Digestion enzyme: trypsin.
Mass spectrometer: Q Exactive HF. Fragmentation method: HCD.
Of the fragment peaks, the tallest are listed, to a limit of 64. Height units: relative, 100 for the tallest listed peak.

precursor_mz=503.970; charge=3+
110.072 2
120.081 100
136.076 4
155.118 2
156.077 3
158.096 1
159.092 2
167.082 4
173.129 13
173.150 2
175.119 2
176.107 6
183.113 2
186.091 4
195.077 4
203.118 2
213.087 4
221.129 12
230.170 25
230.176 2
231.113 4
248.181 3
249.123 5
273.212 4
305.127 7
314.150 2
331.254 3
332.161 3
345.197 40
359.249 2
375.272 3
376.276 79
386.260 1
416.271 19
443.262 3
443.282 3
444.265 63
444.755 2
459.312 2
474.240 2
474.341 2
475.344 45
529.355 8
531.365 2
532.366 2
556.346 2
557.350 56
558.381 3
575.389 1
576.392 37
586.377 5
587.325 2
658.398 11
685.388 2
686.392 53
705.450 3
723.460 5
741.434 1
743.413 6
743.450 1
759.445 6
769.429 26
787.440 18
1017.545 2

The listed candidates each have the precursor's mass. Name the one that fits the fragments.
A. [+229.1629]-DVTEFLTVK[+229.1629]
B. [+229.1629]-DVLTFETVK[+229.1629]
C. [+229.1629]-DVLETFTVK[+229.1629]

C; [+229.1629]-DVLETFTVK[+229.1629]. Matched b and y ions per candidate: 5 for A, 7 for B and 9 for C.

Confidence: 99%
Ions assigned: 376.276: y1, 475.344: y2, 576.392: y3, 723.460: y4, 345.197: b1, 444.265: b2, 557.350: b3, 686.392: b4, 787.440: b5, 359.249: y1-17, 558.381: y3-18, 705.450: y4-18, 769.429: b5-18, 1017.545: b7-18, 416.271: a2, 529.355: a3, 658.398: a4, 759.445: a5, 221.129: internal TF-28, 231.113: internal TF-18, 249.123: internal TF, 120.081: immonium F, 230.170: cleaved tag